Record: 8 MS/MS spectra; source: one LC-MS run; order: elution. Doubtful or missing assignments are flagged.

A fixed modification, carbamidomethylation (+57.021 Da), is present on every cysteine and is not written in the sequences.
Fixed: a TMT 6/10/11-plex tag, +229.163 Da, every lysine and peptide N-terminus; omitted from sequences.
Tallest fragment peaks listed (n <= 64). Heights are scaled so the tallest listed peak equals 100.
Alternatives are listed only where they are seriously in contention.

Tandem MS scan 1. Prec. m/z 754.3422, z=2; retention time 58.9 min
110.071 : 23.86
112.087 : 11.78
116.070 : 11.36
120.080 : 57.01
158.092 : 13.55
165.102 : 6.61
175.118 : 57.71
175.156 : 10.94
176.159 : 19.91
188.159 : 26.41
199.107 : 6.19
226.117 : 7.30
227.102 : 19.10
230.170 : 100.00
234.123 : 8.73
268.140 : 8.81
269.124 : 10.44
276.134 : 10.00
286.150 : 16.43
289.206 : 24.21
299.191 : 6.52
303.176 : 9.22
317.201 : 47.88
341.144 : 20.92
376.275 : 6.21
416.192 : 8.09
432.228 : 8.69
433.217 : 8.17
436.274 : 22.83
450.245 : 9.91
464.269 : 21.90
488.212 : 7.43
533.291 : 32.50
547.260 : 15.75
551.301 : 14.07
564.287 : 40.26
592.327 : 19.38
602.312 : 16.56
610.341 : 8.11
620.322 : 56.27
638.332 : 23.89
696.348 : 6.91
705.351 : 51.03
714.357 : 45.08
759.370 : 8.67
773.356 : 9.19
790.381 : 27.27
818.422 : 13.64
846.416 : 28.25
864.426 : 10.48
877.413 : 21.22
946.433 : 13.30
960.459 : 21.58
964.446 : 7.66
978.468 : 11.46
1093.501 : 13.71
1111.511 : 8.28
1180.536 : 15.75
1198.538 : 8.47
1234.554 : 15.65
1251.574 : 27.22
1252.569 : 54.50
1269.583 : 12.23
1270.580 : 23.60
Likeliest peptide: SFSS(ph)PENFQR (weak, 60%) or SFS(ph)SPENFQR (very weak, 35%)
Positional isomers that this scan does not fully resolve.
Identified fragments under the best match:
- R-NH3 immonium, 112.087
- F immonium, 120.080
- y1-NH3, 158.092
- y1, 175.118
- internal PE-CO, 199.107
- internal PE, 227.102
- tag ion, 230.170
- internal FQ, 276.134
- y2-NH3, 286.150
- a1, 289.206
- y2, 303.176
- b1, 317.201
- internal PEN, 341.144
- y3-NH3, 433.217
- a2, 436.274
- y3, 450.245
- b2, 464.269
- internal PENF, 488.212
- b3-H2O, 533.291
- y4-NH3, 547.260
- b3, 551.301
- y4, 564.287
- b4-H3PO4, 620.322
- parent-H3PO4^2, 705.351
- y6-NH3, 773.356
- y6, 790.381
- b6-H3PO4, 846.416
- y8-H3PO4, 946.433
- b7-H3PO4, 960.459
- y9-H3PO4, 1093.501

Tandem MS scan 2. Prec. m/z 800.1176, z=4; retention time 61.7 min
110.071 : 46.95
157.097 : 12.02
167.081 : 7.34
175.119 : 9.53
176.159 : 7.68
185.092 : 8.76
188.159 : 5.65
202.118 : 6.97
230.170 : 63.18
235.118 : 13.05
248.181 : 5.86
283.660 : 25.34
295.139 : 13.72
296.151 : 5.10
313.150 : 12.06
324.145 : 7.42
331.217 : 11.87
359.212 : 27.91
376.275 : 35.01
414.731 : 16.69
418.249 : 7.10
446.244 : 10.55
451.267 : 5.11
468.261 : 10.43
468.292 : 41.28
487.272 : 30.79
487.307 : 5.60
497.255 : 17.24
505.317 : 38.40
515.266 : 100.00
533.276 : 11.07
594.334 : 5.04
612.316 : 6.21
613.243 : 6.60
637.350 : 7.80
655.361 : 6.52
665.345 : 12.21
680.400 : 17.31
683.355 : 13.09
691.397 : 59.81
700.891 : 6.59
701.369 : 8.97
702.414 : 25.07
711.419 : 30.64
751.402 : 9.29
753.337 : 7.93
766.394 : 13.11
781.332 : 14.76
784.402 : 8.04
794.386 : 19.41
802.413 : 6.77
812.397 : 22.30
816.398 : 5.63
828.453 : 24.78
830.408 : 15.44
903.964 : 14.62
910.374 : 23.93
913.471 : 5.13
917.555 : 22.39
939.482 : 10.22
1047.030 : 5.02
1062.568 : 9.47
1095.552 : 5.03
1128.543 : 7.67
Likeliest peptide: ESS(ph)PAEPSQAGAYDRLS(ph)PHHWEK (very strong, 98%)
Molecular formula: C128[13C]8H205N35[15N]2O48P2
Identified fragments:
- H immonium, 110.071
- internal PS-CO, 157.097
- internal PS-H2O, 167.081
- internal PS, 185.092
- tag ion, 230.170
- internal PH, 235.118
- internal PSQ-H2O, 295.139
- internal HW-CO, 296.151
- internal PSQ, 313.150
- internal HW, 324.145
- a1, 331.217
- b1, 359.212
- y1, 376.275
- y4^2, 414.731
- a2, 418.249
- b2, 446.244
- y2-H2O, 487.307
- y2, 505.317
- b3-H3PO4, 515.266
- b4-H3PO4, 612.316
- b3, 613.243
- b5-H3PO4, 683.355
- y3, 691.397
- y9-H3PO4^2, 700.891
- a5, 753.337
- b5, 781.332
- b6-H3PO4, 812.397
- y4, 828.453
- y13-H3PO4^2, 903.964
- b6, 910.374
- y14-H3PO4^2, 939.482
- y16-H3PO4^2, 1047.030
- y6, 1062.568
- y17-H3PO4^2, 1095.552

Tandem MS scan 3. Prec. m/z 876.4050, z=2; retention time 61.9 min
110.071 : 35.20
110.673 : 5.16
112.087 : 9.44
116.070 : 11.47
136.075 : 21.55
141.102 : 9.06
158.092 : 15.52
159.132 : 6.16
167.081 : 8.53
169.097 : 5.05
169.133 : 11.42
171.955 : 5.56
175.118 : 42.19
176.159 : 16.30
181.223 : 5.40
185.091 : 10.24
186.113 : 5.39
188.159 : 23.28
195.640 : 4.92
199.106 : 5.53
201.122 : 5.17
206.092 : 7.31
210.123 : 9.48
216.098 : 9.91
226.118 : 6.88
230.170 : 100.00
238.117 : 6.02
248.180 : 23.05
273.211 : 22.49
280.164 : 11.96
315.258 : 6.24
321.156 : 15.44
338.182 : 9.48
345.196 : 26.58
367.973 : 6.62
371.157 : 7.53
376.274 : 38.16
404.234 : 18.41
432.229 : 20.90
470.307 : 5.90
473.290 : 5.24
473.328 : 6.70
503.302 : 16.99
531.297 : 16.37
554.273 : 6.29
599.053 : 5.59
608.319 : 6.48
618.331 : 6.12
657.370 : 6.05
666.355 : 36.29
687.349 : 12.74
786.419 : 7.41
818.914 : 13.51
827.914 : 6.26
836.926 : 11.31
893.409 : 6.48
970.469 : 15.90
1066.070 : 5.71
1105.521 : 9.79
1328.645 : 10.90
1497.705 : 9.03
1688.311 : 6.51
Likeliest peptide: DSVSS(ph)VSDISQYR (moderate, 80%) or DSVSSVS(ph)DISQYR (very weak, 15%)
Positional isomers that this scan does not fully resolve.
Identified fragments under the best match:
- R-NH3 immonium, 112.087
- Y immonium, 136.075
- y1-NH3, 158.092
- y1, 175.118
- tag ion, 230.170
- y2-NH3, 321.156
- y2, 338.182
- b1, 345.196
- a2, 404.234
- b2, 432.229
- a3, 503.302
- b3, 531.297
- b4, 618.331
- y5, 666.355
- b5-H3PO4, 687.349
- b6-H3PO4, 786.419

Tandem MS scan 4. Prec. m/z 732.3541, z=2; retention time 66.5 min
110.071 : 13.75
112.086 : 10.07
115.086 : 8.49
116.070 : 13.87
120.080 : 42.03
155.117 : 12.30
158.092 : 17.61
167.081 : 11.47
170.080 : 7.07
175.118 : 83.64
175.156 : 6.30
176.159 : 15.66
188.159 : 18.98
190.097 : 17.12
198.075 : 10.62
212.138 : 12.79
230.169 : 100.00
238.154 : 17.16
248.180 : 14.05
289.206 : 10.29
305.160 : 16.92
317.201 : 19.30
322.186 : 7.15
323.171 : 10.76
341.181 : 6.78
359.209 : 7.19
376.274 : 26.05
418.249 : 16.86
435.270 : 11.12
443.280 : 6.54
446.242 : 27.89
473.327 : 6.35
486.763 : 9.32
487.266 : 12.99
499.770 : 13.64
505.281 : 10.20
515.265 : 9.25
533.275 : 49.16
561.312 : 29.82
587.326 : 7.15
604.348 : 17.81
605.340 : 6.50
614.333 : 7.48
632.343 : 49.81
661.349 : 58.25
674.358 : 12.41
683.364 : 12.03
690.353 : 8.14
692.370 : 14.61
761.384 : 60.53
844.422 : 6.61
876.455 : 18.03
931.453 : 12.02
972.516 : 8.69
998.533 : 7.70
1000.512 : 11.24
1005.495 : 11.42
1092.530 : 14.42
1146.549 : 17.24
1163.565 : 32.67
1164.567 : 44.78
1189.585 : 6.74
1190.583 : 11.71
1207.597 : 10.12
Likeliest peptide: SESVETS(ph)LFR (weak, 60%) or SESVET(ph)SLFR (weak, 40%)
Positional isomers that this scan does not fully resolve.
Identified fragments under the best match:
- R-NH3 immonium, 112.086
- F immonium, 120.080
- y1-NH3, 158.092
- y1, 175.118
- tag ion, 230.169
- a1, 289.206
- y2-NH3, 305.160
- b1, 317.201
- y2, 322.186
- a2, 418.249
- y3, 435.270
- b2, 446.242
- a3, 505.281
- b3-H2O, 515.265
- b3, 533.275
- a4, 604.348
- y5-H3PO4, 605.340
- b4-H2O, 614.333
- b4, 632.343
- parent-H3PO4^2, 683.364
- b5, 761.384
- b6-H2O, 844.422
- b7-H3PO4, 931.453

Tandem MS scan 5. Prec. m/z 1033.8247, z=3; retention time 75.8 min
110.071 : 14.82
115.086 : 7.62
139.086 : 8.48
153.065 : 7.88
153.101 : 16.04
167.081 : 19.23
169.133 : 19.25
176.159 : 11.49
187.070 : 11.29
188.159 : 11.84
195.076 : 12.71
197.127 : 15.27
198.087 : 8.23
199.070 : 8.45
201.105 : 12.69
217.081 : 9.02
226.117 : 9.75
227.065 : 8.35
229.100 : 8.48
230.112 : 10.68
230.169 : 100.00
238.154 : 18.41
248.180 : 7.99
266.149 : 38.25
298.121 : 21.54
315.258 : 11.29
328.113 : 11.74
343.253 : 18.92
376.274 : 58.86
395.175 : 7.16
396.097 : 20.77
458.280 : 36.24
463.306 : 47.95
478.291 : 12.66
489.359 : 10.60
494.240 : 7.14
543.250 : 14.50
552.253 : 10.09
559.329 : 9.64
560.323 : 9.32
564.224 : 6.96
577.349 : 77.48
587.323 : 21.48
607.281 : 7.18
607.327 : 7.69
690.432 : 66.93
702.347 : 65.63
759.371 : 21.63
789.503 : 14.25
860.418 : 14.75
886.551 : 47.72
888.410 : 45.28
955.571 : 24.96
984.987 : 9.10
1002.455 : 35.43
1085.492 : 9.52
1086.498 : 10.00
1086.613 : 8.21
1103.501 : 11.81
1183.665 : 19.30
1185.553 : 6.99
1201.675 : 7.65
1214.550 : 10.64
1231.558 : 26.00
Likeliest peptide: IDEDGENTQIEDTEPMS(ph)PVLNSK (very strong, 99%)
Molecular formula: C121[13C]8H210N29[15N]2O52PS
Identified fragments:
- internal PV-CO, 169.133
- internal GE, 187.070
- internal PV, 197.127
- internal DT-H2O, 199.070
- internal PM-CO, 201.105
- internal DT, 217.081
- internal PM, 229.100
- internal TQ, 230.112
- tag ion, 230.169
- a1, 315.258
- b1, 343.253
- y1, 376.274
- internal PMS(ph), 396.097
- b2, 458.280
- y2, 463.306
- y7-H3PO4^2, 478.291
- a3, 559.329
- y3-NH3, 560.323
- y3, 577.349
- b3, 587.323
- y4, 690.432
- b4, 702.347
- b5, 759.371
- y5, 789.503
- a6, 860.418
- y6, 886.551
- b6, 888.410
- y7-H3PO4, 955.571
- b7, 1002.455
- b8-H2O, 1085.492
- b8-H2O+i, 1086.498
- y8-H3PO4, 1086.613
- b8, 1103.501
- y9-H3PO4, 1183.665
- b9, 1231.558

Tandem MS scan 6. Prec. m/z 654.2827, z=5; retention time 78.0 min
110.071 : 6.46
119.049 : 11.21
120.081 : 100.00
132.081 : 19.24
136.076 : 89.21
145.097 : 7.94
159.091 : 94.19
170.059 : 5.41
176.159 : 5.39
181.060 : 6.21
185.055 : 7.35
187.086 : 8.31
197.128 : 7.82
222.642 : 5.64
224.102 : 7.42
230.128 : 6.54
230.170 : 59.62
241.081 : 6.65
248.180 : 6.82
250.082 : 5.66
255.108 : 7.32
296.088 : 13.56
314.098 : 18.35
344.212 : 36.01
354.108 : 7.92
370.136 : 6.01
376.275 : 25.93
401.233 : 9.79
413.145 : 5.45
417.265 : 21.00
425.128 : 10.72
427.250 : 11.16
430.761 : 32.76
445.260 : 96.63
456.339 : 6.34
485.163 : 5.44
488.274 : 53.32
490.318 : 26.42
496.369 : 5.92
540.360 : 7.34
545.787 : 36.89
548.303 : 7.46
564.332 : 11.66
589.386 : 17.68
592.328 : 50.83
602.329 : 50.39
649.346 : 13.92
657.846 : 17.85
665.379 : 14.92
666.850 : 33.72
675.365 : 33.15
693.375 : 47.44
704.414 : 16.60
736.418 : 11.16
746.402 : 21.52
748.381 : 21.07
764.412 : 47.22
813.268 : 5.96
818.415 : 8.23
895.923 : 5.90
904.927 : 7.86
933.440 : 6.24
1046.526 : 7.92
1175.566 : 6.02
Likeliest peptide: NTFTAWS(ph)DEES(ph)DYEIDDRDVNK (very strong, 98%)
Molecular formula: C128[13C]8H203N31[15N]2O56P2
Identified fragments:
- F immonium, 120.081
- Y immonium, 136.076
- W immonium, 159.091
- tag ion, 230.170
- b1, 344.212
- y1, 376.275
- a2, 417.265
- b2-H2O, 427.250
- y5^2, 430.761
- b2, 445.260
- y6^2, 488.274
- y2, 490.318
- y7^2, 545.787
- a3, 564.332
- y3, 589.386
- b3, 592.328
- y8^2, 602.329
- y9-H2O^2, 657.846
- a4, 665.379
- y9^2, 666.850
- b4-H2O, 675.365
- b4, 693.375
- y4, 704.414
- a5, 736.418
- b5-H2O, 746.402
- y10^2, 748.381
- b5, 764.412
- y13-H3PO4^2, 904.927

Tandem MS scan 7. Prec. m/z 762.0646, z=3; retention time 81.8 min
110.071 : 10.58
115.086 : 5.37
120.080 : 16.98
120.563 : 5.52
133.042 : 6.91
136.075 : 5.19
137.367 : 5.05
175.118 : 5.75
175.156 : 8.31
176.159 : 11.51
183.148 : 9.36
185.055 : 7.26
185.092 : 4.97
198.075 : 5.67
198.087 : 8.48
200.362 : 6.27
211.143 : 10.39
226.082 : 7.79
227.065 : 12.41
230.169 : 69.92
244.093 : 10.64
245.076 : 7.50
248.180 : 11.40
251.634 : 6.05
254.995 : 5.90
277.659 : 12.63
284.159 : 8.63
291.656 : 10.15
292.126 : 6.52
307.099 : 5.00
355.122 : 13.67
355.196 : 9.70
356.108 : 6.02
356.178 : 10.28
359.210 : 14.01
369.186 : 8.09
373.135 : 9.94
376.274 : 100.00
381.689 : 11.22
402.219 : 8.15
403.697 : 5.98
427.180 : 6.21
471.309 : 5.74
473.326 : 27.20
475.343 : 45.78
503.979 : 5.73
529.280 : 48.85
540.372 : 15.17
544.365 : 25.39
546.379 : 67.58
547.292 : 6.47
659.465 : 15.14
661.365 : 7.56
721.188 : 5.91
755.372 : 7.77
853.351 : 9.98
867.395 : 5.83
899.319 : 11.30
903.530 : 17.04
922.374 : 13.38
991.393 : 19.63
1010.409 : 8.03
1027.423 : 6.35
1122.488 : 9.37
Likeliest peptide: ETS(ph)PESSLIQDEIAVK (strong, 85%) or ET(ph)SPESSLIQDEIAVK (very weak, 15%)
Positional isomers that this scan does not fully resolve.
Molecular formula: C90[13C]8H165N20[15N]2O37P
Identified fragments under the best match:
- tag ion, 230.169
- internal QDE-H2O, 355.122
- b1, 359.210
- internal QDE, 373.135
- y1, 376.274
- y2, 475.343
- b3-H3PO4, 529.280
- y3, 546.379
- y4, 659.465
- b5-H3PO4, 755.372
- b5, 853.351
- y6, 903.530
- b6-H2O, 922.374
- b7, 1027.423
- b8-H2O, 1122.488

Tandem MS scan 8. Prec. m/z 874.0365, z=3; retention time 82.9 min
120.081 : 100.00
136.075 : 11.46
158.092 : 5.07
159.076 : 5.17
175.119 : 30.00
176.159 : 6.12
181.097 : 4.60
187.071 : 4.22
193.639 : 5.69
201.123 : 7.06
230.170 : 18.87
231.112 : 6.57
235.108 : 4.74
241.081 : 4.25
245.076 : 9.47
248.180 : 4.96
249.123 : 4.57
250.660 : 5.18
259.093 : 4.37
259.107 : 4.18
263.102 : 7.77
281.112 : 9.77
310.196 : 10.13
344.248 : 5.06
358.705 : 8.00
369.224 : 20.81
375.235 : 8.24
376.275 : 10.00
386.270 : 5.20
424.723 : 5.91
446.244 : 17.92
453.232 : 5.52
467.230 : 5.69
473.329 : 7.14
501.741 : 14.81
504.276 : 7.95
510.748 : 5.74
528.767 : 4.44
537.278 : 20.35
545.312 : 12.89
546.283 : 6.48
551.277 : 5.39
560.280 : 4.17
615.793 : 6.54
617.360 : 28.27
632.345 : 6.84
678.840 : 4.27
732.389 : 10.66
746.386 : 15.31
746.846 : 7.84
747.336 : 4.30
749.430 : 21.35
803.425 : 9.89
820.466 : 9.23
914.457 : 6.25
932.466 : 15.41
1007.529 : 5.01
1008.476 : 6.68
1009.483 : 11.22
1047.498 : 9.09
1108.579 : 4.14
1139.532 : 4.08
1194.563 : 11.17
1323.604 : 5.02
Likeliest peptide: RNFS(ph)CGS(ph)VEFDEADLESLR (very strong, 99%)
Molecular formula: C101[13C]4H165N28[15N]O43P2S
Identified fragments:
- F immonium, 120.081
- y1-NH3, 158.092
- internal AD-CO, 159.076
- y1, 175.119
- internal AD, 187.071
- b1^2, 193.639
- internal SL, 201.123
- tag ion, 230.170
- internal FD-CO, 235.108
- internal DE, 245.076
- b2^2, 250.660
- internal FD, 263.102
- b4-H3PO4^2, 358.705
- y3, 375.235
- b1, 386.270
- b6-H3PO4^2, 467.230
- y4, 504.276
- y5, 617.360
- y6, 732.389
- y7, 803.425
- y8-H2O, 914.457
- y8, 932.466
- y9, 1047.498
- y10, 1194.563
- y11, 1323.604

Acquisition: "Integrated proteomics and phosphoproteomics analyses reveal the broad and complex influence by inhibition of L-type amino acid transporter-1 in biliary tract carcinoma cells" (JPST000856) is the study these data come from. The sample comes from Homo sapiens. Sample details: strain: KKU-100; material: biliary tract cancer cells; extract: IMAC phosphopeptide enrichment. The digesting enzyme was trypsin. Mass spectrometer: Q Exactive.